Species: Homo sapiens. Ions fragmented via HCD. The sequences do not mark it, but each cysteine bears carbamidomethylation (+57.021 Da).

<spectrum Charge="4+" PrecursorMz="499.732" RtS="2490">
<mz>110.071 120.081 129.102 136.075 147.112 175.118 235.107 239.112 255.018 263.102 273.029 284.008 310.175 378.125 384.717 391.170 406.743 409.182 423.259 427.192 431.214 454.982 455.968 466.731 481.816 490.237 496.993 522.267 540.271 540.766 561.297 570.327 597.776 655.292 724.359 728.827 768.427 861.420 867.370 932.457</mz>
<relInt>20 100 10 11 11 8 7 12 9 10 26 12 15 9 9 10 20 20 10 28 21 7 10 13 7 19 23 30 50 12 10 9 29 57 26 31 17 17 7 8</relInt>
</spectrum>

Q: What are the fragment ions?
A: immonium H = 110.071, immonium F = 120.081, immonium Y = 136.075, FD-CO internal = 235.107, b2 = 239.112, FD internal = 263.102, FDD internal = 378.125, b4-H2O = 409.182, b4 = 427.192, y6++ = 431.214, y7++ = 466.731, b5-H2O = 522.267, b5 = 540.271, y4 = 561.297, y9++ = 597.776, y10++ = 655.292, y5 = 724.359, y11++ = 728.827, y6 = 861.420, y7 = 932.457

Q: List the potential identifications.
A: {"HTTSIFDDFAHYEKRQ(deam)": 0.99}